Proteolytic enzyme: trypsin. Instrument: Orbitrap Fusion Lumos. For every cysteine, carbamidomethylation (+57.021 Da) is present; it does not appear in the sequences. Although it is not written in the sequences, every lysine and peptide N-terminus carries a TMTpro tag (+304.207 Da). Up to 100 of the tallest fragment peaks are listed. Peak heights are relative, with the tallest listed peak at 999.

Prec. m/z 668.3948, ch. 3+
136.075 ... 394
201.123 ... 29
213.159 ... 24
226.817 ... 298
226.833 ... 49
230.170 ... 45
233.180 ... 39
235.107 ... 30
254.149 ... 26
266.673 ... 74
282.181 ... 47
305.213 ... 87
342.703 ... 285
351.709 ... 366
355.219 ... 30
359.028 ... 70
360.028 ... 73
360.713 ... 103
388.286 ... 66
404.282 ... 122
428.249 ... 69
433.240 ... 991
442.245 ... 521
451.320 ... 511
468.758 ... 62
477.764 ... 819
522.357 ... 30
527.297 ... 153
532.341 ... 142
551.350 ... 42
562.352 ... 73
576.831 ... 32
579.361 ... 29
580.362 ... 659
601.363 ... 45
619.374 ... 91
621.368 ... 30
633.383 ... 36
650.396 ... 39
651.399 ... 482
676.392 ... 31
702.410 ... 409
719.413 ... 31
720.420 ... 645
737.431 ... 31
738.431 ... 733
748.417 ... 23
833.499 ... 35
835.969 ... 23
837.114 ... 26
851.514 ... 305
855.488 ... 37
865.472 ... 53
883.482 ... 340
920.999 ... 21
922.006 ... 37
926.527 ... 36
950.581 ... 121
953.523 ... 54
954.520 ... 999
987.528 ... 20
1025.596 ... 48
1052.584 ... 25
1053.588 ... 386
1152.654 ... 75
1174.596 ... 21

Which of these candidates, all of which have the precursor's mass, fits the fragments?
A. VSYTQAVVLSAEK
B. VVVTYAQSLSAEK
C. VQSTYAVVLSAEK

Option C. b and y ions with a match: 11 for A, 7 for B and 14 for C.

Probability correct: 99%
Ion assignments:
| m/z | ion |
|---|---|
| 451.320 | y1+ |
| 580.362 | y2+ |
| 651.399 | y3+ |
| 738.431 | y4+ |
| 851.514 | y5+ |
| 950.581 | y6+ |
| 404.282 | b1+ |
| 532.341 | b2+ |
| 619.374 | b3+ |
| 720.420 | b4+ |
| 883.482 | b5+ |
| 954.520 | b6+ |
| 1053.588 | b7+ |
| 1152.654 | b8+ |
| 562.352 | y2-H2O+ |
| 633.383 | y3-H2O+ |
| 360.713 | y4-H2O++ |
| 833.499 | y5-H2O+ |
| 601.363 | b3-H2O+ |
| 702.410 | b4-H2O+ |
| 865.472 | b5-H2O+ |
| 855.488 | a5+ |
| 926.527 | a6+ |
| 1025.596 | a7+ |
| 201.123 | internal LS |
| 213.159 | internal VL |
| 235.107 | internal YA |
| 136.075 | Y immonium |
| 305.213 | intact tag |